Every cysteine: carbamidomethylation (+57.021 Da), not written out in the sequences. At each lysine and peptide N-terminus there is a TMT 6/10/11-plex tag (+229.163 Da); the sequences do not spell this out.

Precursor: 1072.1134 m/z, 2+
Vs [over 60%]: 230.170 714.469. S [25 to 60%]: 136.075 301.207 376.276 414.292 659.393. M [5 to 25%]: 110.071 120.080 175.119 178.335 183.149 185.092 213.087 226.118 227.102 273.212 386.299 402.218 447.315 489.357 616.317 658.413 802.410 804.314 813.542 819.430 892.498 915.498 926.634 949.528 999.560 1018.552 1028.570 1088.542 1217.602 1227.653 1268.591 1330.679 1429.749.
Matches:
* ALPFWN(deam)EEIVPQIK (moderate)
Ions assigned: 714.469: y4 | 230.170: cleaved tag | 414.292: b2 | 301.207: b1 | 376.276: y1 | 1217.602: b8 | 1429.749: b10 | 1330.679: b9 | 489.357: y2 | 120.080: imm(F) | 813.542: y5 | 658.413: b4 | 386.299: a2 | 273.212: a1 | 1088.542: b7 | 804.314: internal PFWN(deam)EE | 226.118: internal PQ | 926.634: y6

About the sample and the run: The sample analysed here came from Homo sapiens. Sample details: material: cultured cells. The protein sample was treated with trypsin for digestion. The instrument in this experiment was Orbitrap Fusion Lumos; ions were fragmented by HCD.